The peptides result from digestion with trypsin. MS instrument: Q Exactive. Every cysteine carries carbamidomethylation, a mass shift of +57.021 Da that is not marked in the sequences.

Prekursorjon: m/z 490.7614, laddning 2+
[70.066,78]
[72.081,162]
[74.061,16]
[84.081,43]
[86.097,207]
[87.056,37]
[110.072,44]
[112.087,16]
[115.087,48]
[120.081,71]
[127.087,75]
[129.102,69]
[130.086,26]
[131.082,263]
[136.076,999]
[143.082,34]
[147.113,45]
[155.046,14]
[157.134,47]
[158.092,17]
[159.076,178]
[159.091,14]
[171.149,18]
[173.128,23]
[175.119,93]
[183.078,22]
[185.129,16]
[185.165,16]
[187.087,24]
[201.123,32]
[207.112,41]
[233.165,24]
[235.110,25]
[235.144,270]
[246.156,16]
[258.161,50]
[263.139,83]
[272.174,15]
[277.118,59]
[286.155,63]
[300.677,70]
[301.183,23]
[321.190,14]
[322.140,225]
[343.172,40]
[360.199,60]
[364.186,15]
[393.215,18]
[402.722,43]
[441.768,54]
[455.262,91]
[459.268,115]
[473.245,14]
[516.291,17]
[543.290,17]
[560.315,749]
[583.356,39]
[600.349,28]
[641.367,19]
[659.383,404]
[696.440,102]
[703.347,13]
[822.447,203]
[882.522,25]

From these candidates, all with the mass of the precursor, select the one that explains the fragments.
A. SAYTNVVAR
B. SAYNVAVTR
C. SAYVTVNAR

Answer C: SAYVTVNAR. b and y ions matched in the spectrum: 6 for A, 5 for B and 9 for C.

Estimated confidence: 99%
Ions assigned: 175.12: y1; 246.16: y2; 360.20: y3; 459.27: y4; 560.32: y5; 659.38: y6; 822.45: y7; 159.08: b2; 322.14: b3; 158.09: y1-NH3; 343.17: y3-NH3; 543.29: y5-NH3; 641.37: y6-H2O; 321.19: y6-H2O++; 402.72: y7-H2O++; 131.08: a2; 173.13: internal VT-CO; 201.12: internal VT; 207.11: internal AY-CO; 235.11: internal AY; 235.14: internal YV-CO; 263.14: internal YV; 364.19: internal YVT; 72.08: immonium V; 74.06: immonium T; 87.06: immonium N; 112.09: immonium R-NH3; 136.08: immonium Y
Probable second peptide in the scan: VWIKPGPGK (2+, m/z 491.30): 147.11: y1; 286.16: b2; 455.26: y5; 583.36: y6; 696.44: y7; 882.52: y8